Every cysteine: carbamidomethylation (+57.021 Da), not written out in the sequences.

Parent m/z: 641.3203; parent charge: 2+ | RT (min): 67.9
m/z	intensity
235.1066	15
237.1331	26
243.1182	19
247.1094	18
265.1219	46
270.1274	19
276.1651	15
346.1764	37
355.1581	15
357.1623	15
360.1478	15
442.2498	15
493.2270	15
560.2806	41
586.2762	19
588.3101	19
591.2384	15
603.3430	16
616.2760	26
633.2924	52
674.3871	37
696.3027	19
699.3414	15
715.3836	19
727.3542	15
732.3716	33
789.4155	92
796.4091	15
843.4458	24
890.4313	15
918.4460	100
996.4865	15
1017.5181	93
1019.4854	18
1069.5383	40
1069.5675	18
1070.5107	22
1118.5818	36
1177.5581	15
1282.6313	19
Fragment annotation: 247.1094: b(2)-H2O, 265.1219: b(2), 346.1764: b(3)-H2O, 493.2270: b(4), 603.3430: y(5), 674.3871: y(6), 789.4155: y(7), 918.4460: y(8), 1017.5181: y(9), 1118.5818: y(10)
Putative peptide: YTVEDASEIVR (0.99)
Mods: none
Molecular formula: C55H88N14O21
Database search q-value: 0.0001
Taxon: Arabidopsis thaliana

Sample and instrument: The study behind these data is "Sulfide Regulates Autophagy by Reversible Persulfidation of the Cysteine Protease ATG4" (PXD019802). Sample origin: Arabidopsis thaliana. The study asks whether hydrogen sulfide controls autophagy in Arabidopsis through persulfidation of the cysteine protease ATG4. For proteomics, leaves of soil-grown wild-type plants sprayed with water or abscisic acid (ABA) for 0, 3 and 6 h were enriched for persulfidated proteins. Three biological replicates were analysed by DDA and SWATH-MS. Recorded for this sample: genotype: wild type; material: leaf; treatment: abscisic acid; time: 3 h; medium: soil; extract: persulfidated proteins (tag-switch, streptavidin enrichment). The digestion used trypsin. Spectra from TripleTOF 5600.